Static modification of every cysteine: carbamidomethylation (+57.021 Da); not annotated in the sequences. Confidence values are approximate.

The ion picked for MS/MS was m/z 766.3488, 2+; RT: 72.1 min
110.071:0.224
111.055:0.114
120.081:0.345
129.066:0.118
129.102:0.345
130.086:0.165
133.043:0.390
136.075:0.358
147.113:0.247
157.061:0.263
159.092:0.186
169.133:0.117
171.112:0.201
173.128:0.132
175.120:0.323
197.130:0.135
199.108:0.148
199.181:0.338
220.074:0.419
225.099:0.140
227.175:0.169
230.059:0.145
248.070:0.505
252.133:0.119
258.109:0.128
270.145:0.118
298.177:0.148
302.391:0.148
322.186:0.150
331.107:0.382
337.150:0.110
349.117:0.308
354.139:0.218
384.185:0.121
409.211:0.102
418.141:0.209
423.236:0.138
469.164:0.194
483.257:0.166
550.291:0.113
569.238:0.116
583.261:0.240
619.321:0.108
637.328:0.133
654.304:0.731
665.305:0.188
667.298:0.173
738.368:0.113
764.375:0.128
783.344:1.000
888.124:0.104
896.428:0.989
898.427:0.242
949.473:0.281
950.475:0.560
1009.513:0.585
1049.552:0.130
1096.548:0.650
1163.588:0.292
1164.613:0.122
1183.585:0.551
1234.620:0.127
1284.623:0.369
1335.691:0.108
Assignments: imm. F at 120.081, a1 at 133.043, y1 at 175.120, int. LL-CO at 199.181, a2 at 220.074, int. LL at 227.175, b2-H2O at 230.059, b2 at 248.070, y2 at 322.186, b3-H2O at 331.107, b3 at 349.117, b4-H2O at 418.141, y3 at 423.236, y4 at 583.261, y5 at 654.304, y6 at 783.344, y7 at 896.428, y8 at 1009.513, y9 at 1096.548, y10 at 1183.585, y11 at 1284.623
Call: CSTSSLLEACTFR
Confidence: 99%
Chemical formula: C62H102N18O23S2; Calculated monoisotopic mass: 1530.6807 Da; Precursor mass error: +1.6 ppm; Share of listed intensity explained: 54%; Bonds covered: 11 of 12; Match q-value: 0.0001; Source protein: Serotransferrin (TF, P02787); Protein's organism: Homo sapiens; Precursor neutral mass: 1530.683 Da

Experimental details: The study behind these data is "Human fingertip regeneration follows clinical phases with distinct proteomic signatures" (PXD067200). Species of origin: Homo sapiens. Proteolysis: trypsin. These spectra were measured on Q Exactive HF.